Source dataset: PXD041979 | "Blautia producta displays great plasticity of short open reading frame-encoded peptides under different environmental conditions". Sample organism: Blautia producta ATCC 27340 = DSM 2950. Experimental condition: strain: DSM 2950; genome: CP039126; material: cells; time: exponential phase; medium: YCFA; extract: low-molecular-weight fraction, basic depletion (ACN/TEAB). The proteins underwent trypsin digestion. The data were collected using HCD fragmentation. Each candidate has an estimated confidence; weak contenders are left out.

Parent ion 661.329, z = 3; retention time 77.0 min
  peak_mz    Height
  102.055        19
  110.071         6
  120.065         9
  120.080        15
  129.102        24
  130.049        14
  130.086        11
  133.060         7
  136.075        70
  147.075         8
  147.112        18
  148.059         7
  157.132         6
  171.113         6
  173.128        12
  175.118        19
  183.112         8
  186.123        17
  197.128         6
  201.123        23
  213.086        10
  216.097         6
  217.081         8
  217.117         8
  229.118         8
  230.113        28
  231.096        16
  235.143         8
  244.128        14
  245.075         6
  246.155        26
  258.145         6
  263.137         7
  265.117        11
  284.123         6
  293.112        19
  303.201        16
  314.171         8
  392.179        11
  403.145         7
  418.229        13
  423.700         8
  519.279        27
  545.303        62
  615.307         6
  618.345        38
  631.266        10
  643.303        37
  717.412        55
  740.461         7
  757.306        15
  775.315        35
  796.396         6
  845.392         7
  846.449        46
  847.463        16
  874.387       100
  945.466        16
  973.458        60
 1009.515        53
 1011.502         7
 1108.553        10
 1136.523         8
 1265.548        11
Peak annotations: 147.112 -> y1 | 303.201 -> y3 | 418.229 -> y4 | 519.279 -> y5 | 618.345 -> y6 | 717.412 -> y7 | 846.449 -> y8 | 1009.515 -> y9 | 231.096 -> b2 | 631.266 -> b5 | 775.315 -> b7 | 874.387 -> b8 | 973.458 -> b9 | 1136.523 -> b10 | 1265.548 -> b11 | 129.102 -> y1-H2O | 130.086 -> y1-NH3 | 213.086 -> b2-H2O | 757.306 -> b7-H2O | 945.466 -> a9 | 173.128 -> int(VT-CO) | 183.112 -> int(VT-H2O) | 201.123 -> int(VT) | 217.081 -> int(TN[Deamidated]) | 229.118 -> int(EV) | 235.143 -> int(VY-CO) | 244.128 -> int(GSV) | 245.075 -> int(ED) | 263.137 -> int(VY) | 265.117 -> int(YE-CO) | 293.112 -> int(YE) | 392.179 -> int(VYE) | 102.055 -> imm. E | 136.075 -> imm. Y
Best match: TEREDGSVVYEVVTN[Deamidated]GVK
Confidence: 0.99
Mods: deamidation on N15; Theoretical neutral mass: 1980.9640 Da; Explained intensity: 68%; Cleavages seen: 12 of 17; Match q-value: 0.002; Observed mass: 1980.965 Da; Residues whose order the peaks leave open: T1-E2, R3-D5, G6-S7, G16-V17